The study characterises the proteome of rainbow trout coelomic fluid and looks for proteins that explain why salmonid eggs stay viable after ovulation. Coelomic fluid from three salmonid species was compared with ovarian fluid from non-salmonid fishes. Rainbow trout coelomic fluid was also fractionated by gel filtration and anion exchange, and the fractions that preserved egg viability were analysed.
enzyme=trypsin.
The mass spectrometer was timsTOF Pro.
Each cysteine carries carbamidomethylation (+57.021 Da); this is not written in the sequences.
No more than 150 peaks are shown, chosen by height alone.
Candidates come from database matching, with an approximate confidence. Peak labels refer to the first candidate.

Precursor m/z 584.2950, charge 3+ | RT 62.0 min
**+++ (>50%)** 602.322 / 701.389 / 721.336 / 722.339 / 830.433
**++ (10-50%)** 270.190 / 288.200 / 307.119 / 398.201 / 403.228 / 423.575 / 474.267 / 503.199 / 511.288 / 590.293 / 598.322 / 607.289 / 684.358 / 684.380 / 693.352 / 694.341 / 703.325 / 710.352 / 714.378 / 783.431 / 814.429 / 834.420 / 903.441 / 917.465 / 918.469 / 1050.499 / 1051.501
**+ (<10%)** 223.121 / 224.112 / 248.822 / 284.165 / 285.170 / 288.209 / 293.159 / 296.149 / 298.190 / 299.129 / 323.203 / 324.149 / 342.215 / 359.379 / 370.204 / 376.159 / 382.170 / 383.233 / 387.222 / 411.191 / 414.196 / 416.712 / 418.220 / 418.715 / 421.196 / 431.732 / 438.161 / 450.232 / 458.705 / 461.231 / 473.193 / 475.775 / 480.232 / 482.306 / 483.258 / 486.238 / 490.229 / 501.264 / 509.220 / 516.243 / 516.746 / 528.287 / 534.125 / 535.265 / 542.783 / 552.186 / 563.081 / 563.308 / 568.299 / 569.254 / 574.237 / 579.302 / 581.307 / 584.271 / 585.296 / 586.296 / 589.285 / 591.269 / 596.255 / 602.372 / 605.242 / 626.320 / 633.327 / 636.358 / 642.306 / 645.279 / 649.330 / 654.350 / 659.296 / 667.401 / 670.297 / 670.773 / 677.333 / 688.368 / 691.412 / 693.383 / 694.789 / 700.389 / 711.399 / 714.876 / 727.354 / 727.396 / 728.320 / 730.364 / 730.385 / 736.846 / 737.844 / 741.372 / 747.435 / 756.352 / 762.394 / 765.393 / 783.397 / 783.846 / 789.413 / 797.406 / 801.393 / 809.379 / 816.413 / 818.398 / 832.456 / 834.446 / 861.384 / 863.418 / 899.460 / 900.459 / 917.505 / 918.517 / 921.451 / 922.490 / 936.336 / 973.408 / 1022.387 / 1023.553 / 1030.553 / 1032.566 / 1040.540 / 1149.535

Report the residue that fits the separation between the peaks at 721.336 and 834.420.
The spacing of 113.084 matches leucine or isoleucine (L/I), whose residue mass is 113.084.

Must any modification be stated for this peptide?
Negative.

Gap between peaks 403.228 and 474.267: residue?
That is a gap of 71.039, so it matches alanine (A) (residue mass 71.037).

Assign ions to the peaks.
ion	m/z
y6+	701.389
b6+	721.336
y5+	602.322
y7+	830.433
b6+ M+1	722.339
y8+	917.465
y8+ M+1	918.469
b7+	834.420
y4+	474.267
b8-H2O+	903.441
internal PSVN	398.201
b9+	1050.499
internal PSVNI	511.288
y2+	288.200
y13++	714.378
b9+ M+1	1051.501
b5+	607.289
b6-H2O+	703.325
y3+	403.228
y2-H2O+	270.190
y6-NH3+	684.358
y8-H2O++	450.232
b3+	421.196
b9-H2O++	516.746
b2+	324.149
b8++	461.231
y13++ M+1	714.876
a2+	296.149
a5+	579.302
b7-H2O+	816.413
b8+	921.451
b5-H2O+	589.285
y8-H2O+ M+1	900.459
y9+	1030.553
internal VQAD	414.196
y8-H2O+	899.460

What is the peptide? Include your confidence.
WHPSVNISEVQADIR (confident, 99%)

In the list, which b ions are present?
b2, b3, b5, b6, b7, b8 and b9.